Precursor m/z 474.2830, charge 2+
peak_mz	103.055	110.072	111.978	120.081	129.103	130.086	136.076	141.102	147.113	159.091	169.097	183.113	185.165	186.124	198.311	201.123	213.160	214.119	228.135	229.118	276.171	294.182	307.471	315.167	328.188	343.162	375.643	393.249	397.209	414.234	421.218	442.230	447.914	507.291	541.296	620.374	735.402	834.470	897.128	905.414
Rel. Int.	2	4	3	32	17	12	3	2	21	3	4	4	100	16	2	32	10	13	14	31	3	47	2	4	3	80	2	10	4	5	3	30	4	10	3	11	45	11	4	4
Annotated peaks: y1 (147.113), y2 (294.182), y3 (393.249), y4 (507.291), y5 (620.374), y6 (735.402), y7 (834.470), b2 (213.160), b3 (328.188), y1-H2O (129.103), y1-NH3 (130.086), y2-H2O (276.171), a2 (185.165), int(NV-CO) (186.124), int(DL-CO) (201.123), int(NV) (214.119), int(LN) (228.135), int(DL) (229.118), int(DLN) (343.162), int(VDLN) (442.230), Imm-F (120.081)
Top candidate: LVDLNVFK, probability 0.99
Mods: none
Theoretical neutral mass: 946.5488 Da
Precursor error: +2.8 ppm
Cleavages seen: 7 of 7
Residues whose order the peaks leave open: none

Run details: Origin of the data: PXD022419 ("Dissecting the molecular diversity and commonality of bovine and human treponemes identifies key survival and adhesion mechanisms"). The sample: organism: Treponema pedis; material: cell pellet. The digesting enzyme was trypsin. The peptides were measured on Q Exactive.